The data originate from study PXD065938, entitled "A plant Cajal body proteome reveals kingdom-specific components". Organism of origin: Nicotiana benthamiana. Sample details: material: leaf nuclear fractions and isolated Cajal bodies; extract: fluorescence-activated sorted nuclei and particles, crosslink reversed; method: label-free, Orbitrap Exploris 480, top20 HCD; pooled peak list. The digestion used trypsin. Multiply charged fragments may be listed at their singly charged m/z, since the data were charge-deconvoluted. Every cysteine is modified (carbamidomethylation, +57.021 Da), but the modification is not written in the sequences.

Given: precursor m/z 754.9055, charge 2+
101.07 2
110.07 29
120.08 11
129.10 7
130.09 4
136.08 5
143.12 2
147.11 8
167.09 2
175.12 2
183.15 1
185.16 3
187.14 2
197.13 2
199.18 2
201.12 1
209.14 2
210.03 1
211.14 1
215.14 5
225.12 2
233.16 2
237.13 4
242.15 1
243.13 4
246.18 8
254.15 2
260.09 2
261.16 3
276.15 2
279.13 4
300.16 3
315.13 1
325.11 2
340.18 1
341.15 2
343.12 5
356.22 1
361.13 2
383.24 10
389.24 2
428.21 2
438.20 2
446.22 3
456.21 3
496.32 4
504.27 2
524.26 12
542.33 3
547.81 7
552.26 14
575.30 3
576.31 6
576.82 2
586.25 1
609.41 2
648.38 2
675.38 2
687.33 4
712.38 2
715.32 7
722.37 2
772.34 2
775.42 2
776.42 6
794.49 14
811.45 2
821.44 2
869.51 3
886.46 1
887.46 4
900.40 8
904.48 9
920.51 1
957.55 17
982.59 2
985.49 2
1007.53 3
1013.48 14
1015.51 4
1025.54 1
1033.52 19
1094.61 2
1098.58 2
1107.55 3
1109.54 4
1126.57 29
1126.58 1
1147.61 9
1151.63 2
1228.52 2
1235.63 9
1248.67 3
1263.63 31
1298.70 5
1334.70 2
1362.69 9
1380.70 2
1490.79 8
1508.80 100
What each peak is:
mz,ion
147.11,y1+
246.18,y2+
383.24,y3+
496.32,y4+
609.41,y5+
794.49,y7+
957.55,y8+
1094.61,y9+
547.81,y9++
1151.63,y10+
1298.70,y11+
552.26,b5+
715.32,b6+
772.34,b7+
900.40,b8+
1013.48,b9+
1126.57,b10+
1263.63,b11+
1362.69,b12+
129.10,y1-H2O+
130.09,y1-NH3+
341.15,b3-NH3+
1109.54,b10-NH3+
524.26,a5+
687.33,a6+
985.49,a9+
1098.58,a10+
1235.63,a11+
1334.70,a12+
1508.80,precursor+
209.14,internal-HV-CO
237.13,internal-HV
242.15,internal-QL
101.07,Imm-Q
110.07,Imm-H
120.08,Imm-F
136.08,Imm-Y
Possible identities: {"[Gln->pyro-Glu]-QVFGHYGQLLHVK": "very strong, 99%"}
Modified residues: cyclisation to pyroglutamate on the N-terminus
Precursor mass error: +1.9 ppm
Matched intensity: 68%
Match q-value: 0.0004